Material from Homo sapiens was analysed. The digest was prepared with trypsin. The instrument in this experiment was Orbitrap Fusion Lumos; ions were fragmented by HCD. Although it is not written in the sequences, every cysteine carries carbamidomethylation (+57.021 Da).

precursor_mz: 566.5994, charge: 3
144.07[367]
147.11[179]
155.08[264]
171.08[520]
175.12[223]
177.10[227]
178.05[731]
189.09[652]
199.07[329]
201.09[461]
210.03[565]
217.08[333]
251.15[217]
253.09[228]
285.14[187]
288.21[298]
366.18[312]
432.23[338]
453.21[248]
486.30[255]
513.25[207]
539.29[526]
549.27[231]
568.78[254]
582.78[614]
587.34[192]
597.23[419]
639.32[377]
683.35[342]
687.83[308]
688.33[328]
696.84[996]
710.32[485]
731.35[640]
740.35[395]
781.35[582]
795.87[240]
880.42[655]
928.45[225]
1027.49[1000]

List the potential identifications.
DTQDHLAVFHLDSEA (prob. 99%)

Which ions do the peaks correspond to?
a2 189.09
b2-H2O 199.07
y2-H2O 201.09
b2 217.08
int. HL 251.15
int. DH 253.09
int. FH 285.14
int. DHL 366.18
int. HLDS 453.21
int. FHLD 513.25
b10++ 582.78
b5 597.23
b11++ 639.32
b12-H2O++ 687.83
b12-H2O++ isotope 688.33
b12++ 696.84
b6 710.32
b13-H2O++ 731.35
b13++ 740.35
b7 781.35
b14-H2O++ 795.87
b8 880.42
b9 1027.49

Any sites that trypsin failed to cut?
None present.

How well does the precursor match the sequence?
Theory gives m/z 566.5970; the error is then +4.2 ppm.